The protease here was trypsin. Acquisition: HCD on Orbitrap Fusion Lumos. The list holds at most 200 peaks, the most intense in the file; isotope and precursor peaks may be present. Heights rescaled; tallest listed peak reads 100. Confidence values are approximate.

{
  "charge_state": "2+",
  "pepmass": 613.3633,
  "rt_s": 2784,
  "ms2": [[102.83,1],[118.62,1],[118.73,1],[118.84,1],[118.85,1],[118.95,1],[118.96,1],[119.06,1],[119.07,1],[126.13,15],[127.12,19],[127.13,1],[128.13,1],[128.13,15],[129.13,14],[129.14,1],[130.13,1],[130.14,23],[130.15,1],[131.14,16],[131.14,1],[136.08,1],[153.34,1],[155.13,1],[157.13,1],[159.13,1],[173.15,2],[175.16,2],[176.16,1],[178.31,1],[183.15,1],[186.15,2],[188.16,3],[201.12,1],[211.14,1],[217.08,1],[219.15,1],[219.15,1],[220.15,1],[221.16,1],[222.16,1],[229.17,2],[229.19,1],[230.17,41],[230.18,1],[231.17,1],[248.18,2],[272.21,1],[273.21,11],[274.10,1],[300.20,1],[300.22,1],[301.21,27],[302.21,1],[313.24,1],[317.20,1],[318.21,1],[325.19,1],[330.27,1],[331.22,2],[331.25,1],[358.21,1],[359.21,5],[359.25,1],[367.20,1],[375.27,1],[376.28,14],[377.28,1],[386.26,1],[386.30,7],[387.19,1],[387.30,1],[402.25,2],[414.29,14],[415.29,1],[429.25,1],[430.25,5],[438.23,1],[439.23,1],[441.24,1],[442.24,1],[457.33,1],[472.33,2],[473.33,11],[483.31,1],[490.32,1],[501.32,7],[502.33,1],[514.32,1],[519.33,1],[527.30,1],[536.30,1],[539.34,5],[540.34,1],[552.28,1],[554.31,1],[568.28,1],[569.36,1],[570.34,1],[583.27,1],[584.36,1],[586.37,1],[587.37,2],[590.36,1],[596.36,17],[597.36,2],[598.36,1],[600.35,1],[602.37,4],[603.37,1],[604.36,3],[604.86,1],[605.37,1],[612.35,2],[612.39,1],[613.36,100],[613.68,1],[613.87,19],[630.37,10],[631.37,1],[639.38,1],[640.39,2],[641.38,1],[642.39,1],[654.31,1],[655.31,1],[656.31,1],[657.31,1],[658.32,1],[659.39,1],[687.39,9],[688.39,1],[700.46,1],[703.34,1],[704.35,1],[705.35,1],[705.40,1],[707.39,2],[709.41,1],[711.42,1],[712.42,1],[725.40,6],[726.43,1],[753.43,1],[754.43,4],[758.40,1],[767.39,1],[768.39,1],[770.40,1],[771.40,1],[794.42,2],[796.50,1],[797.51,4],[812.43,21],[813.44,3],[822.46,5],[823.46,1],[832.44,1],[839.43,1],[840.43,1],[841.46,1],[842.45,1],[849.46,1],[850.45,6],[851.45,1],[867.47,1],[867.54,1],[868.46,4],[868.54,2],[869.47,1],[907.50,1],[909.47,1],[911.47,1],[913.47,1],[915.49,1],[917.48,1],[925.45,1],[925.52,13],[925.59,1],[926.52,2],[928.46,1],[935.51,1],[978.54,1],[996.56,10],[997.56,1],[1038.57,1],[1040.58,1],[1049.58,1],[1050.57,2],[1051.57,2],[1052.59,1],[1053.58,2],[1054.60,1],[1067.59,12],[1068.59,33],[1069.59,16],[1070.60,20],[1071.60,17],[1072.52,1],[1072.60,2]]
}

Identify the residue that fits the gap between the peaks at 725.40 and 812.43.
The peaks are 87.03 apart, matching serine (S) with residue mass 87.03.

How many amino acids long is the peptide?
Number of residues: 7.

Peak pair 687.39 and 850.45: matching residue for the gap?
With a residue mass of 163.06, tyrosine (Y) matches the gap of 163.06.

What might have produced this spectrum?
1. [+229.1629]-AISEGYK[+229.1629]	99%

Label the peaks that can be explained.
376.28,y1
539.34,y2
596.36,y3
725.40,y4
812.43,y5
925.52,y6
301.21,b1
414.29,b2
501.32,b3
630.37,b4
687.39,b5
850.45,b6
359.25,y1-17
707.39,y4-18
794.42,y5-18
907.50,y6-18
483.31,b3-18
832.44,b6-18
273.21,a1
386.30,a2
473.33,a3
602.37,a4
659.39,a5
822.46,a6
604.36,precursor-18(2+)
613.36,precursor(2+)
201.12,IS internal
217.08,SE internal
274.10,SEG internal
387.19,ISEG internal
136.08,immonium Y
230.17,tag ion
126.13,tag reporter
127.12,tag reporter
127.13,tag reporter
128.13,tag reporter
128.13,tag reporter
129.13,tag reporter
129.14,tag reporter
130.13,tag reporter
130.14,tag reporter
130.15,tag reporter
131.14,tag reporter
131.14,tag reporter
231.17,tag ion+i
302.21,b1+i
377.28,y1+i
387.30,a2+i
415.29,b2+i
502.33,b3+i
540.34,y2+i
597.36,y3+i
603.37,a4+i
604.86,precursor-18(2+)+i
605.37,precursor-18(2+)+2i
613.87,precursor(2+)+i
631.37,b4+i
688.39,b5+i
813.44,y5+i
823.46,a6+i
851.45,b6+i
926.52,y6+i